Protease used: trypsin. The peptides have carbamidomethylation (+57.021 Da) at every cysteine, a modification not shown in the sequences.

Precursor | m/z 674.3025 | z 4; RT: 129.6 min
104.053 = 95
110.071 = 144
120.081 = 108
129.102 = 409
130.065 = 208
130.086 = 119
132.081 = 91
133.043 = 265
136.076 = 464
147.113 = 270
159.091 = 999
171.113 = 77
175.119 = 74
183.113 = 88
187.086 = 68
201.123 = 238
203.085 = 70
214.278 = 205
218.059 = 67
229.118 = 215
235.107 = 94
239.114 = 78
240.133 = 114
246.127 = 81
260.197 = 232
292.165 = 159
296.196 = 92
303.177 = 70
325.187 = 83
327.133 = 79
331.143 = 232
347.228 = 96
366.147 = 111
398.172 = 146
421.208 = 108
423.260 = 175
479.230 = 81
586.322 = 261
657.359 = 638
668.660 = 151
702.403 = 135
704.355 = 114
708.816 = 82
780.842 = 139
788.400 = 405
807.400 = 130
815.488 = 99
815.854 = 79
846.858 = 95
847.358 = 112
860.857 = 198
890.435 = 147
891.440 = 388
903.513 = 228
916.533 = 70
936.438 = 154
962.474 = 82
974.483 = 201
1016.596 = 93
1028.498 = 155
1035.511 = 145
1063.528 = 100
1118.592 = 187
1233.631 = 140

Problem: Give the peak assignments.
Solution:
* 147.113 = y1
* 260.197 = y2
* 423.260 = y3
* 586.322 = y4
* 657.359 = y5
* 788.400 = y6
* 974.483 = y7
* 292.165 = b2
* 421.208 = b3
* 891.440 = b7
* 1028.498 = b8
* 708.816 = b11++
* 780.842 = b13++
* 860.857 = b14++
* 129.102 = y1-H2O
* 130.086 = y1-NH3
* 479.230 = y7-NH3++
* 201.123 = internal-VE-CO
* 203.085 = internal-MA
* 218.059 = internal-GC
* 229.118 = internal-VE
* 235.107 = internal-AY
* 327.133 = internal-YY
* 366.147 = internal-MAY
* 398.172 = internal-AYY
* 104.053 = Imm-M
* 110.071 = Imm-H
* 133.043 = Imm-C(cam)
* 136.076 = Imm-Y
* 159.091 = Imm-W

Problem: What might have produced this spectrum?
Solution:
* YKELVEEHPMCSGCWMAYYIK	0.99

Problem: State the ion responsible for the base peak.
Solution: The ion Imm-W accounts for m/z 159.091: the immonium ion of tryptophan.

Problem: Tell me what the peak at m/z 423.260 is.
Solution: m/z: 423.260 | Ion: y3 | Description: the last 3 residues (YIK), charge 1+

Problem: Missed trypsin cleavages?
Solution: 1 altogether: after K2.

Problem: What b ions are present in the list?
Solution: b2, b3, b7, b8, b11, b13 and b14.